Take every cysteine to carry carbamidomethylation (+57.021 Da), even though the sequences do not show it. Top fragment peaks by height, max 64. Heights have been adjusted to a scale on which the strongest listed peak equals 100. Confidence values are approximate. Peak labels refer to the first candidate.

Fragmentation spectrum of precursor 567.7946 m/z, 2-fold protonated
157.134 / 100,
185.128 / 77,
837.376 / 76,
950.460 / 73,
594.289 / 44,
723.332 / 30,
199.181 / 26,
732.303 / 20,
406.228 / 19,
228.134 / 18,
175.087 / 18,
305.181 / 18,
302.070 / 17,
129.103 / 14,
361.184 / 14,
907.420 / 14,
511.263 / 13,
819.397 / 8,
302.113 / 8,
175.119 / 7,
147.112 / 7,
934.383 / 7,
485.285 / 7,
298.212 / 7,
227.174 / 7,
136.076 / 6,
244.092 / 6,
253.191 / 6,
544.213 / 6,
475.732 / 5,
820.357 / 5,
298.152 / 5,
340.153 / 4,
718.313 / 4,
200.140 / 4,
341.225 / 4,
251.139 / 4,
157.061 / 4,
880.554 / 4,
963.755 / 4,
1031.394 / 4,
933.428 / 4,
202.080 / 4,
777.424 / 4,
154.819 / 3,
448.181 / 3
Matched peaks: 147.112 -> y1, 305.181 -> y3, 406.228 -> y4, 594.289 -> y6, 723.332 -> y7, 837.376 -> y8, 950.460 -> y9, 475.732 -> y9^2+, 185.128 -> b2, 298.212 -> b3, 129.103 -> y1-H2O, 200.140 -> y2-H2O, 933.428 -> y9-NH3, 157.134 -> a2, 199.181 -> internal-LL-CO, 227.174 -> internal-LL, 228.134 -> internal-LN, 244.092 -> internal-NE
Candidates:
  ALLNEGMTSAK (confidence 0.99)
Modified residues: none
Formula: C47H83N13O17S
Calculated monoisotopic mass: 1133.5751 Da
Precursor mass error: -0.4 ppm
Bonds covered: 7 of 10
Protein: ATP-dependent zinc metalloprotease FtsH (ftsH, A0A3S6QMJ7)
Residues the ladder does not order: A1-L2, G6-M7, S9-A10

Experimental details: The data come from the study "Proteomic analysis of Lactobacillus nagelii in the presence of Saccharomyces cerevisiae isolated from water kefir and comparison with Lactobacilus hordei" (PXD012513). Proteolysis: trypsin. Fragmentation: HCD; instrument: Q Exactive HF.